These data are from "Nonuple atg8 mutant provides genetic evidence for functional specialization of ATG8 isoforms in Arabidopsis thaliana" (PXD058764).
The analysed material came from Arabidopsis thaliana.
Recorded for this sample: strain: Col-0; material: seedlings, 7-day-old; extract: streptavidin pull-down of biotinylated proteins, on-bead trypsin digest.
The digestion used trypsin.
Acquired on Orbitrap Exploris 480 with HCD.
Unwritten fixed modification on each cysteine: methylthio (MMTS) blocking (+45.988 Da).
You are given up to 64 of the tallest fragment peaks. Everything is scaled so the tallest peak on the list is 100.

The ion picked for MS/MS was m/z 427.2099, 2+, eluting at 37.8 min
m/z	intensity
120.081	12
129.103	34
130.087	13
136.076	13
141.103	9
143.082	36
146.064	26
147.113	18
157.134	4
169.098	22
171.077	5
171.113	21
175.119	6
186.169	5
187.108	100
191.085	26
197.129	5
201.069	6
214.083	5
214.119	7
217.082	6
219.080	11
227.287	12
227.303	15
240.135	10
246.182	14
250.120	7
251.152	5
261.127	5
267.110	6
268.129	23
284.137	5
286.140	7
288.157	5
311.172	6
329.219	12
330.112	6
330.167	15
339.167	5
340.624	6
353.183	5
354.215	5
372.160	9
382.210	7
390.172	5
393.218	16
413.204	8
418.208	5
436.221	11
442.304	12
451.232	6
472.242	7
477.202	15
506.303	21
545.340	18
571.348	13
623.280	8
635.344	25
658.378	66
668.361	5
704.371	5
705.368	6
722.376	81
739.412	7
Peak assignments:
- y_1 +K, 147.113
- y_2 +V, 246.182
- y_3 +M[Oxidation], 393.218
- y_4 +I, 506.303
- y_5 +E, 635.344
- y_6 +S, 722.376
- b_2 +MS, 219.080
- y_1-H2O, 129.103
- y_1-NH3, 130.087
- y_3-CH4SO, 329.219
- y_4-CH4SO, 442.304
- y_5-CH4SO, 571.348
- y_6-CH4SO, 658.378
- y_6-H2O, 704.371
- y_6-NH3²⁺, 353.183
- b_2-H2O, 201.069
- b_3-H2O, 330.112
- a_2, 191.085
- prec-H2O²⁺, 418.208
- SEI internal, 330.167
- EIM[Oxidation]-H2O internal, 372.160
- EIM[Oxidation] internal, 390.172
- SEIM[Oxidation] internal, 477.202
Leading candidate: MSEIM[Oxidation]VK (0.99)
Molecular formula: C35H64N8O12S2
Calculated mass: 852.4085 Da
Precursor error: -3.8 ppm
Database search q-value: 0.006